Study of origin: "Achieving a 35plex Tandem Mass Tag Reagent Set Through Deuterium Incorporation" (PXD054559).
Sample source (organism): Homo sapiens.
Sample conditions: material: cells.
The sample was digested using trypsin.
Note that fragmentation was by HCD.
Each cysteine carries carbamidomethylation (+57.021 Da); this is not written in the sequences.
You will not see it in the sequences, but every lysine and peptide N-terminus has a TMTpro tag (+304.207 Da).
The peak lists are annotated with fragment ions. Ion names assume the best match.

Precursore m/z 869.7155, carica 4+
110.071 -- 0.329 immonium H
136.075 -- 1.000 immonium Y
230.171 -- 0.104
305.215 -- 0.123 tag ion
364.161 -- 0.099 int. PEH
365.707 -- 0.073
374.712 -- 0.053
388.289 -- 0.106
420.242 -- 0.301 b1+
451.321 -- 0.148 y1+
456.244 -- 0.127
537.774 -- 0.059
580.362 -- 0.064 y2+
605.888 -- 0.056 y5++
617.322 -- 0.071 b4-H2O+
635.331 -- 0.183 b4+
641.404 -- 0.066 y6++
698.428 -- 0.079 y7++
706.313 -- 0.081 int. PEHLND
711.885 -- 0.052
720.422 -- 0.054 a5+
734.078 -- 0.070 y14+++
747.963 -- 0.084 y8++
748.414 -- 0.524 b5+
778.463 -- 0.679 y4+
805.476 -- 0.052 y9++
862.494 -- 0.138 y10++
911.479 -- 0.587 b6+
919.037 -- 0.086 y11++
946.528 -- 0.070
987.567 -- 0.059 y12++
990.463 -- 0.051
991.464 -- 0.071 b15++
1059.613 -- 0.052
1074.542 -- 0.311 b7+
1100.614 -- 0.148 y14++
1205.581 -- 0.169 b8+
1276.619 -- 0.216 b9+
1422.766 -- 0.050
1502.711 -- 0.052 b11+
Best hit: N[+0.9840]GGTLYYMAPEHLNDVNAKPTEK (almost certain, 99%)
Precursor mass error: +1.6 ppm | Explained intensity: 88% | Bond coverage: 18 of 22 | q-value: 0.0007 | Source protein: Receptor-interacting serine/threonine-protein kinase 1 (RIPK1, Q13546) | Taxon: Homo sapiens